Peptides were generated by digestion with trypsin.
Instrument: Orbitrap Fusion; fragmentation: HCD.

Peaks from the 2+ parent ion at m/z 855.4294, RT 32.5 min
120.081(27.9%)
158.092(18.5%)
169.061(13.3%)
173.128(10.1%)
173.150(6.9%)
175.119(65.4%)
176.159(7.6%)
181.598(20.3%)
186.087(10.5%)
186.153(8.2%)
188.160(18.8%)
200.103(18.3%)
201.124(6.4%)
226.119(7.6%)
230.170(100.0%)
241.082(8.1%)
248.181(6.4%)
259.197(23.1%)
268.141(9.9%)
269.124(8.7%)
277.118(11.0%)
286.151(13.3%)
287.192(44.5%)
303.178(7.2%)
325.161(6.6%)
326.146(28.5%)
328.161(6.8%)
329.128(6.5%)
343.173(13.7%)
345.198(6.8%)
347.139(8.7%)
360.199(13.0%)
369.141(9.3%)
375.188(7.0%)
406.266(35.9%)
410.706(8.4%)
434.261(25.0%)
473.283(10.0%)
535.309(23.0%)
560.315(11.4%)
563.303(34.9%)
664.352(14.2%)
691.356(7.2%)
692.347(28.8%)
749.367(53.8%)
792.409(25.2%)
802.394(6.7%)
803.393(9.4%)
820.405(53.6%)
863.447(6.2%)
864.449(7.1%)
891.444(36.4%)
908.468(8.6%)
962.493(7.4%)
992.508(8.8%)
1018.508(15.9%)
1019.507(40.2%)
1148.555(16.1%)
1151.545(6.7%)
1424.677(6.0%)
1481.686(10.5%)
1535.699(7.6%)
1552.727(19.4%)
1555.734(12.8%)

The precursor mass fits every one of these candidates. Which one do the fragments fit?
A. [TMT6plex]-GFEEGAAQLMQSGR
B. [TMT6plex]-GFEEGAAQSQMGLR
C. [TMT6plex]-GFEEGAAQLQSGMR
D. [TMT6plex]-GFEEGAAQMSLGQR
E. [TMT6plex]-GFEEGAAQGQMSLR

D
b and y ions that find a matching peak: 11 for A, 11 for B, 11 for C, 15 for D and 11 for E.

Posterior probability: 99%
Explained peaks: 230.17: intact tag, 175.12: y1, 749.37: b5, 820.41: b6, 287.19: b1, 1019.51: b8, 891.44: b7, 406.27: a2, 563.30: b3, 692.35: b4, 120.08: imm F, 792.41: a6, 434.26: b2, 259.20: a1, 535.31: a3, 158.09: y1-NH3, 200.10: int AQ, 1018.51: y10, 664.35: a4, 343.17: y3-NH3, 286.15: y2-NH3, 360.20: y3, 560.32: y5, 277.12: int FE, 186.09: int GQ, 173.13: int SL-CO, 473.28: y4, 347.14: int QMS, 303.18: y2, 691.36: y6, 328.16: int GAAQ, 802.39: b6-H2O, 329.13: int QMS-H2O, 201.12: int SL, 863.45: a7